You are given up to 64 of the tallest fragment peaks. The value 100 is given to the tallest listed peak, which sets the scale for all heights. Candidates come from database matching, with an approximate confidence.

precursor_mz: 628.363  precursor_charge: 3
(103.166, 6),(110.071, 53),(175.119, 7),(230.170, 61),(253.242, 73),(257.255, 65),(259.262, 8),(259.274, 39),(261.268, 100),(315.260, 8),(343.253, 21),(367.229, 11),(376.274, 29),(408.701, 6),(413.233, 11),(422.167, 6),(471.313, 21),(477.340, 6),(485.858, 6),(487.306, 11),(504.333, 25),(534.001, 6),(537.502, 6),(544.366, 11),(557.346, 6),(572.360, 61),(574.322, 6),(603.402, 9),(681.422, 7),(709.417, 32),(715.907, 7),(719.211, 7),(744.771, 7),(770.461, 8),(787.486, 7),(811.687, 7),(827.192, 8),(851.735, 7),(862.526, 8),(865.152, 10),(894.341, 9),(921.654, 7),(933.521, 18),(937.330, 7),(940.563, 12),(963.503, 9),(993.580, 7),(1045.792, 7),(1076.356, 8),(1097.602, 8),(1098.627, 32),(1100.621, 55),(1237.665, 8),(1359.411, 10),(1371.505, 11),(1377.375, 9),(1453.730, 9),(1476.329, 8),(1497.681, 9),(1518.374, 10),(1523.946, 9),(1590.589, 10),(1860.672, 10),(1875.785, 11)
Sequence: [TMT6plex]-IQTHLQSNEVQK[TMT6plex] (confidence 99%)
Modifications: a TMT 6/10/11-plex tag on the N-terminus and a TMT 6/10/11-plex tag on K12 | Elemental formula: C76[13C]8H141N21[15N]2O25 | Backbone bonds with an ion: 8 of 11 | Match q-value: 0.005 | Protein: Engulfment and cell motility protein 1 (MGAL_10B041568, A0A8B6HUT0) | Taxon: Mytilus galloprovincialis | Residues whose order the peaks leave open: L5-Q6, S7-E9
Assignments:
(103.166, 6) "unassigned",(110.071, 53) "imm. H",(175.119, 7) "unassigned",(230.170, 61) "tag ion",(253.242, 73) "unassigned",(257.255, 65) "unassigned",(259.262, 8) "unassigned",(259.274, 39) "unassigned",(261.268, 100) "unassigned",(315.260, 8) "a_1",(343.253, 21) "b_1",(367.229, 11) "unassigned",(376.274, 29) "y_1",(408.701, 6) "unassigned",(413.233, 11) "unassigned",(422.167, 6) "unassigned",(471.313, 21) "b_2",(477.340, 6) "unassigned",(485.858, 6) "unassigned",(487.306, 11) "y_2-NH3",(504.333, 25) "y_2",(534.001, 6) "unassigned",(537.502, 6) "unassigned",(544.366, 11) "a_3",(557.346, 6) "unassigned",(572.360, 61) "b_3",(574.322, 6) "unassigned",(603.402, 9) "y_3",(681.422, 7) "a_4",(709.417, 32) "b_4",(715.907, 7) "unassigned",(719.211, 7) "unassigned",(744.771, 7) "unassigned",(770.461, 8) "unassigned",(787.486, 7) "unassigned",(811.687, 7) "unassigned",(827.192, 8) "unassigned",(851.735, 7) "unassigned",(862.526, 8) "unassigned",(865.152, 10) "unassigned",(894.341, 9) "unassigned",(921.654, 7) "unassigned",(933.521, 18) "y_6",(937.330, 7) "unassigned",(940.563, 12) "unassigned",(963.503, 9) "unassigned",(993.580, 7) "unassigned",(1045.792, 7) "unassigned",(1076.356, 8) "unassigned",(1097.602, 8) "unassigned",(1098.627, 32) "unassigned",(1100.621, 55) "unassigned",(1237.665, 8) "unassigned",(1359.411, 10) "unassigned",(1371.505, 11) "unassigned",(1377.375, 9) "unassigned",(1453.730, 9) "unassigned",(1476.329, 8) "unassigned",(1497.681, 9) "unassigned",(1518.374, 10) "unassigned",(1523.946, 9) "unassigned",(1590.589, 10) "unassigned",(1860.672, 10) "unassigned",(1875.785, 11) "unassigned"

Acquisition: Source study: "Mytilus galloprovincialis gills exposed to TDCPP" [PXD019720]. Sample from Mytilus galloprovincialis. Protease used: trypsin. Acquired on LTQ Orbitrap Elite.